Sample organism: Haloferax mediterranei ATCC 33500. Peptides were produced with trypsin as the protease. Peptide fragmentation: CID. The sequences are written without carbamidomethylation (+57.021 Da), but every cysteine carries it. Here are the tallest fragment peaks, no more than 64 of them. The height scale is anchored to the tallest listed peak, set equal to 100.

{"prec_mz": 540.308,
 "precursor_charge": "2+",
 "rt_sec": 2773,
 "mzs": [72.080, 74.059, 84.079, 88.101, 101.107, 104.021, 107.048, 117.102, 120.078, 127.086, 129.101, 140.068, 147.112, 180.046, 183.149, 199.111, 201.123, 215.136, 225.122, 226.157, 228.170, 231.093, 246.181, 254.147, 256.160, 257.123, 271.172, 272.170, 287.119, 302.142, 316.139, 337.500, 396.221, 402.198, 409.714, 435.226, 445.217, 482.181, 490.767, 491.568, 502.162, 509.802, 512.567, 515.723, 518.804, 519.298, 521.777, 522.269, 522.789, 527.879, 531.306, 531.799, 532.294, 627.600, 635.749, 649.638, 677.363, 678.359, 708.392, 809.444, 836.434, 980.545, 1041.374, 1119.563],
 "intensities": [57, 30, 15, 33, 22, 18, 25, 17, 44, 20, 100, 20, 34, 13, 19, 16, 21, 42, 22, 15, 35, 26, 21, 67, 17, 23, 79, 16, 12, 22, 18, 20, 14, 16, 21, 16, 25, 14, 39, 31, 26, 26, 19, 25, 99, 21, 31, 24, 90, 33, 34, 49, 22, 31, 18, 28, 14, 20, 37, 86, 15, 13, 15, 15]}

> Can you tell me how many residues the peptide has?
9 residues.

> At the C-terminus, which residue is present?
K, lysine.

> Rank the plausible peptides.
VK(carb)TVDTFVK 90%

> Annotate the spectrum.
y1 = 147.112, y2 = 246.181, y6 = 708.392, y7 = 809.444, y8 = 980.545, y8++ = 490.767, b2 = 271.172, y1-H2O = 129.101, y2-H2O = 228.170, y7-H2O++ = 396.221, b2-NH3 = 254.147, parent-H2O++ = 531.306, parent-NH3++ = 531.799, immonium V = 72.080, immonium T = 74.059, immonium K = 101.107, immonium F = 120.078